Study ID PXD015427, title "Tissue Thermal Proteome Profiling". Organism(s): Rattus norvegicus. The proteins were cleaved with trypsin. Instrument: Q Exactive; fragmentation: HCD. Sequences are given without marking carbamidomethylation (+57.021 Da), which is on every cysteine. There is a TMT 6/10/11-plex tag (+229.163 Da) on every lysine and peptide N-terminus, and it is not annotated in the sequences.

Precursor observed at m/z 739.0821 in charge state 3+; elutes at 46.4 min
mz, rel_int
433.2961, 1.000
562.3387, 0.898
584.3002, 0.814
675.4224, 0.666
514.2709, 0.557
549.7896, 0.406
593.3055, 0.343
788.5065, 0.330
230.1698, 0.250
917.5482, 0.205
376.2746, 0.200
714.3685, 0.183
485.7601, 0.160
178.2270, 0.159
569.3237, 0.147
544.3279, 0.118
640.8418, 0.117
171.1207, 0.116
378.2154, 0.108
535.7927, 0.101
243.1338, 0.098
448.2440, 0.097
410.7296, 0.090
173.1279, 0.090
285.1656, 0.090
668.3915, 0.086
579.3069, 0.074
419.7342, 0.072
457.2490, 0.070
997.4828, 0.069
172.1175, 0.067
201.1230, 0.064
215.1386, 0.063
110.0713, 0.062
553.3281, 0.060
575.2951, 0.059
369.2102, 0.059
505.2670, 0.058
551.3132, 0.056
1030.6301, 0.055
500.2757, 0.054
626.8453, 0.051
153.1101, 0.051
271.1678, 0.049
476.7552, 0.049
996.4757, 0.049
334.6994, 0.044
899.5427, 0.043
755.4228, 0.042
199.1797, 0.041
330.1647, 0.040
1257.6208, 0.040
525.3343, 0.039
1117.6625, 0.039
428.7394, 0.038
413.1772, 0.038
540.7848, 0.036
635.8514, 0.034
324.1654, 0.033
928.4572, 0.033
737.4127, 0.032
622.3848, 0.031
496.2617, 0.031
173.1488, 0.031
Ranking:
1. VSH(+15.99)VSTGGGASLELLEGK: 70%
2. something unlisted: 30%
Annotated peaks: 376.27 (y1) | 433.30 (y2) | 562.34 (y3) | 675.42 (y4) | 788.51 (y5) | 917.55 (y6) | 1030.63 (y7) | 1117.66 (y8) | 569.32 (b3) | 285.17 (b3^2) | 668.39 (b4) | 334.70 (b4^2) | 755.42 (b5) | 378.22 (b5^2) | 428.74 (b6^2) | 457.25 (b7^2) | 485.76 (b8^2) | 514.27 (b9^2) | 549.79 (b10^2) | 593.31 (b11^2) | 714.37 (b13^2) | 544.33 (y3-H2O) | 899.54 (y6-H2O) | 551.31 (b3-H2O) | 737.41 (b5-H2O) | 369.21 (b5-H2O^2) | 419.73 (b6-H2O^2) | 448.24 (b7-H2O^2) | 476.76 (b8-H2O^2) | 505.27 (b9-H2O^2) | 540.78 (b10-H2O^2) | 584.30 (b11-H2O^2) | 640.84 (b12-H2O^2) | 173.13 (internal SL-CO) | 201.12 (internal SL) | 215.14 (internal LE-CO) | 243.13 (internal LE) | 330.16 (internal SLE) | 110.07 (imm. H) | 230.17 (whole tag)